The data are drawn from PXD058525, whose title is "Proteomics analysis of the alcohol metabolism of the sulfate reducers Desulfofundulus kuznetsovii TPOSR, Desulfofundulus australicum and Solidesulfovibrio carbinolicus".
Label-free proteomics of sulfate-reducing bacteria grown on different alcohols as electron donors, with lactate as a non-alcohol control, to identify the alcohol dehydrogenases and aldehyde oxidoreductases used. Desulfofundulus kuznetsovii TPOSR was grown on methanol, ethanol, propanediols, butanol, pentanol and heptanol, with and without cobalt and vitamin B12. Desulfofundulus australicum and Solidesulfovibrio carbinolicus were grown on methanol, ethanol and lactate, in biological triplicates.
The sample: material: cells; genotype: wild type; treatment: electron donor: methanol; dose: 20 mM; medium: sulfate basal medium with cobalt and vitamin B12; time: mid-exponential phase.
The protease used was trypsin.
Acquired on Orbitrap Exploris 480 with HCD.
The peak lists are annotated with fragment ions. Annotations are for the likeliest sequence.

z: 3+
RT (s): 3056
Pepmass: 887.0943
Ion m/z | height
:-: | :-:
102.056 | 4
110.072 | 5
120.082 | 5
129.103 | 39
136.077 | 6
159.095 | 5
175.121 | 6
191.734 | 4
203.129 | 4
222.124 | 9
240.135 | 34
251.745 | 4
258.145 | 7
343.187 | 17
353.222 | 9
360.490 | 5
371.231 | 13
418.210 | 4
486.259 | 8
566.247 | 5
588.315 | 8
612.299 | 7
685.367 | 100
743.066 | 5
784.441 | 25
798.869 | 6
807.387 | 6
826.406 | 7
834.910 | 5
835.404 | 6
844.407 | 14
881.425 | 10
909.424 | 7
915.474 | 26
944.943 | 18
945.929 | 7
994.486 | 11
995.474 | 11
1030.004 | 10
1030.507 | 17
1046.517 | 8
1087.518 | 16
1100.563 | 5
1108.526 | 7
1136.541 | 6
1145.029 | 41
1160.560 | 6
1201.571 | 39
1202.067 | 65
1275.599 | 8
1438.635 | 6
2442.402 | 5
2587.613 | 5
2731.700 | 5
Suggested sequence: not identified
Measured neutral mass: 2658.261 Da